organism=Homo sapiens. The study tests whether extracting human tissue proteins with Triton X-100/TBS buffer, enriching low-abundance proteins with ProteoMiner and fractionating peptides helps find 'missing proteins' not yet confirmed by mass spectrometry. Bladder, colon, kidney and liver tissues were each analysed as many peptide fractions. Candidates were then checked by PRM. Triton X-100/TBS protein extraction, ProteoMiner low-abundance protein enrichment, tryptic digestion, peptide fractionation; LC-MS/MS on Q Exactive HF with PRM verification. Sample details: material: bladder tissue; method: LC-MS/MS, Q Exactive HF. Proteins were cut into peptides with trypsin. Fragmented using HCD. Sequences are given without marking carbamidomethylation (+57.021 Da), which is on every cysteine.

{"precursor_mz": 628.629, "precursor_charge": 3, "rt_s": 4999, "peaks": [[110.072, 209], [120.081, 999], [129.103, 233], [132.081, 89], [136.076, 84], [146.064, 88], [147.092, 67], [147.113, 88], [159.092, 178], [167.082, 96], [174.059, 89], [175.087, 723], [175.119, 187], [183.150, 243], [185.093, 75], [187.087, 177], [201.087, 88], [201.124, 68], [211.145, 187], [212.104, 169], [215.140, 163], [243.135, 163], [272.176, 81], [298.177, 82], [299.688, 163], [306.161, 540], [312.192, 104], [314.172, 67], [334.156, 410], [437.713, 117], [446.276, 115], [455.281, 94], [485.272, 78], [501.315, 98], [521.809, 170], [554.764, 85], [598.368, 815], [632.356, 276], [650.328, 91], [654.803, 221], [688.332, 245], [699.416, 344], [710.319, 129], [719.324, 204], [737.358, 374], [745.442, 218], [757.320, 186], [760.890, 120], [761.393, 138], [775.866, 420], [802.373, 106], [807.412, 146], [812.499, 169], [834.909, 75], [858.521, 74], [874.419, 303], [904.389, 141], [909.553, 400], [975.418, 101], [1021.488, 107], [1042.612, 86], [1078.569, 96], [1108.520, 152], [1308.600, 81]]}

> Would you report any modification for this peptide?
None.

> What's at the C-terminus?
Arginine, i.e. R.

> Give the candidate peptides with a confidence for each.
- FWLEAESFHSTTWSR (0.99)

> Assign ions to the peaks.
y1 = 175.119 | y5 = 650.328 | y6 = 737.358 | y7 = 874.419 | y7(2+) = 437.713 | y8 = 1021.488 | y9 = 1108.520 | y9(2+) = 554.764 | y11 = 1308.600 | y11(2+) = 654.803 | y12(2+) = 719.324 | y13(2+) = 775.866 | b2 = 334.156 | y12-18(2+) = 710.319 | a2 = 306.161 | LEA internal = 314.172 | imm H = 110.072 | imm F = 120.081 | imm W = 159.092

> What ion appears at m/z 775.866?
The ion y13(2+) gives the peak at m/z 775.866; it corresponds to the last 13 residues (LEAESFHSTTWSR), charge 2+.

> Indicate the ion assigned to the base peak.
The peak at m/z 120.081 is imm F: the immonium ion of phenylalanine.

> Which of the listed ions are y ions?
y1, y5, y6, y7, y8, y9, y11, y12 and y13.

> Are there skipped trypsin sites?
No missed cleavages.